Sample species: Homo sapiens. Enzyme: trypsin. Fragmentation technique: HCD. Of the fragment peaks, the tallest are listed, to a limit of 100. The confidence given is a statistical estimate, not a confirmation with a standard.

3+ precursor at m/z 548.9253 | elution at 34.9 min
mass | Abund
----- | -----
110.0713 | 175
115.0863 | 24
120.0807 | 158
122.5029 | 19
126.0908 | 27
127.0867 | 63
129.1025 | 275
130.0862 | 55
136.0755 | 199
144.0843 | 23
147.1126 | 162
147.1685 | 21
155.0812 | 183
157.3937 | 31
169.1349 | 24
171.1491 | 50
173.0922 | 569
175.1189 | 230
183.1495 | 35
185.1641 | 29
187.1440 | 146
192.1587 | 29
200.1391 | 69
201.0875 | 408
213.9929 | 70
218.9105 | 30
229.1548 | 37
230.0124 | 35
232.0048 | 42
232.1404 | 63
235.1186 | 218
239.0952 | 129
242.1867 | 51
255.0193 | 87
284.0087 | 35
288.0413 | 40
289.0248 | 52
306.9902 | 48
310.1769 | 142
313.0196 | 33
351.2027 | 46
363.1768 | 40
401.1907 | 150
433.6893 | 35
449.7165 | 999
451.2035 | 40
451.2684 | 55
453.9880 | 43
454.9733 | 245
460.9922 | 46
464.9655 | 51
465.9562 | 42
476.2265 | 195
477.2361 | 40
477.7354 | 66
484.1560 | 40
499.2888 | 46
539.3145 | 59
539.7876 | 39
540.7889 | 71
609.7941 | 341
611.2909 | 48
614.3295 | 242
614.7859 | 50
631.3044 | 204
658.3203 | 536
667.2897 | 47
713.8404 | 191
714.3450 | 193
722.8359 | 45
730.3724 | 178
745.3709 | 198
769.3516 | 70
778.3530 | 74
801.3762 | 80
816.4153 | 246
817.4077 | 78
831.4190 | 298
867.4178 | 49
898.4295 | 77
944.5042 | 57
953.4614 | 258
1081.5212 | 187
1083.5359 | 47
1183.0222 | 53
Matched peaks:
* 110.0713 = Imm-H
* 136.0755 = Imm-Y
* 173.0922 = a2
* 175.1189 = y1
* 201.0875 = b2
* 363.1768 = int(PHQ)
* 451.2684 = y3
* 477.2361 = y7^2
* 609.7941 = y9^2
* 614.3295 = y4
* 658.3203 = y10^2
* 722.8359 = y11^2
* 745.3709 = y5
* 778.3530 = y12-18^2
* 816.4153 = y6
* 953.4614 = y7
* 1081.5212 = y8
Call: AEQ[+0.9840]PHQHAMYYLR
Reliability: near certain, 98%
Lower-ranked matches: none found
Modifications: deamidation on Q3
Calculated mass: 1643.7515 Da
Precursor mass error: +1.6 ppm
From protein: Insulin-degrading enzyme (IDE, P14735)
Species: Homo sapiens